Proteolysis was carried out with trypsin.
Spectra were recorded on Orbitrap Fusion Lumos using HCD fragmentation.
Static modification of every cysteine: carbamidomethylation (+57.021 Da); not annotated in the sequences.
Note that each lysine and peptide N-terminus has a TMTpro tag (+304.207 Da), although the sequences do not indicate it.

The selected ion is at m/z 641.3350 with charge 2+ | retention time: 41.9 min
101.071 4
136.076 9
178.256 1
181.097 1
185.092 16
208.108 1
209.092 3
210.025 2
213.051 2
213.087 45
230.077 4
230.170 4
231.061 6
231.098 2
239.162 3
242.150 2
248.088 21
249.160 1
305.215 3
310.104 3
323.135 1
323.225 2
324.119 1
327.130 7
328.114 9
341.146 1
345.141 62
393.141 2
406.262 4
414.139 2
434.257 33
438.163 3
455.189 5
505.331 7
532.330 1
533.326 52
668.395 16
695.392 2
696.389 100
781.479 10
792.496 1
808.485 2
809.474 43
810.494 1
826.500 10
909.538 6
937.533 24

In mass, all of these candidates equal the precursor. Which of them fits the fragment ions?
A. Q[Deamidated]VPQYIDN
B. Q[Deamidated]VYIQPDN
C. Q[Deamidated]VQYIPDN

B, that is, Q[Deamidated]VYIQPDN.

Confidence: 0.99
Annotated peaks: 248.088 = y(2) | 345.141 = y(3) | 434.257 = b(1) | 533.326 = b(2) | 696.389 = b(3) | 809.474 = b(4) | 937.533 = b(5) | 230.077 = y(2)-H2O | 231.061 = y(2)-NH3 | 327.130 = y(3)-H2O | 328.114 = y(3)-NH3 | 455.189 = y(4)-H2O | 406.262 = a(1) | 505.331 = a(2) | 668.395 = a(3) | 781.479 = a(4) | 909.538 = a(5) | 185.092 = int. PD-CO | 213.087 = int. PD | 242.150 = int. IQ | 341.146 = int. QPD | 101.071 = imm(Q) | 136.076 = imm(Y) | 305.215 = cleaved tag